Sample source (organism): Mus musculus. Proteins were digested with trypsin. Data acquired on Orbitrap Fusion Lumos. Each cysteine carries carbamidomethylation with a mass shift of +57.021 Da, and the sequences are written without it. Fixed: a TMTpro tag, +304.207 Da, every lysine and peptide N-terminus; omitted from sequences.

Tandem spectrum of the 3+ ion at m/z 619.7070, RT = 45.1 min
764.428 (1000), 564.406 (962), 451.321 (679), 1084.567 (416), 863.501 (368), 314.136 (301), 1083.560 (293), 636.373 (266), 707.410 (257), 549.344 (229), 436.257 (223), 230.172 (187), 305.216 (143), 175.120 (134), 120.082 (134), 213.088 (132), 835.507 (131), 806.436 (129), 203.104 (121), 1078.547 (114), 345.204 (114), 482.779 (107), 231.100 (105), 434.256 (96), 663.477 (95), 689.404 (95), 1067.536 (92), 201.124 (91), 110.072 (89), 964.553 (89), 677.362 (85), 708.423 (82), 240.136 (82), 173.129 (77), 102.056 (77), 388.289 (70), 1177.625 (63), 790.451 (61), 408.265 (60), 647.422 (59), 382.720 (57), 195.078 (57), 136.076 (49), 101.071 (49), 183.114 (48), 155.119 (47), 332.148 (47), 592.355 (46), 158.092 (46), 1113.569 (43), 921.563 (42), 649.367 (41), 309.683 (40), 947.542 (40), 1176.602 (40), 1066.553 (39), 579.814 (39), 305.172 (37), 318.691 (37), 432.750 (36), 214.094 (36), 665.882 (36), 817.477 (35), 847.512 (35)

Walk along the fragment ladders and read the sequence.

The neutral mass calculated from the precursor m/z 619.7070 and charge 3+ is 1856.099 Da.

y-ion series, C-terminus onward, starting at 19.018 (water plus a proton):
y1 451.321: +432.303 = K(+304.21)
y2 564.406: +113.085 = L/I
y3 663.477: +99.071 = V
Spacing between the final y ion and MH+: 1193.63 = a stretch of undetermined residues

b ladder (N-terminus first), start = proton (1.007):
b1 436.257: +435.250 = M with the terminal +304.21
b2 549.344: +113.087 = L/I
b3 636.373: +87.029 = S
b4 707.410: +71.037 = A
b5 764.428: +57.018 = G
b6 863.501: +99.073 = V
b7 964.553: +101.052 = T

b 964.553 plus y 663.477 differs from the neutral mass plus two protons by 230.08 = a gap (could be E + T, in either order)

These singly charged ions give only part of the sequence: MLSAGVT[230.08]VLK. L is written for L/I.

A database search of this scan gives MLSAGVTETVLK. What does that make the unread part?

ET weighs 230.090, for the gap of 230.08.
Total: 1856.094 Da calculated, 1856.099 Da from the precursor.

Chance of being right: 0.99
Interpreted peaks: 102.056 is immonium E, 173.129 is int(LS-CO), 183.114 is int(LS-H2O), 201.124 is int(LS), 203.104 is int(TE-CO), 213.088 is int(TE-H2O), 214.094 is int(TE-H2O) 13C, 231.100 is int(TE), 305.216 is tag ion, 314.136 is int(TET-H2O), 332.148 is int(TET), 408.265 is a1, 436.257 is b1, 451.321 is y1, 549.344 is b2, 564.406 is y2, 636.373 is b3, 663.477 is y3, 689.404 is b4-H2O, 707.410 is b4, 764.428 is b5, 835.507 is a6, 863.501 is b6, 964.553 is b7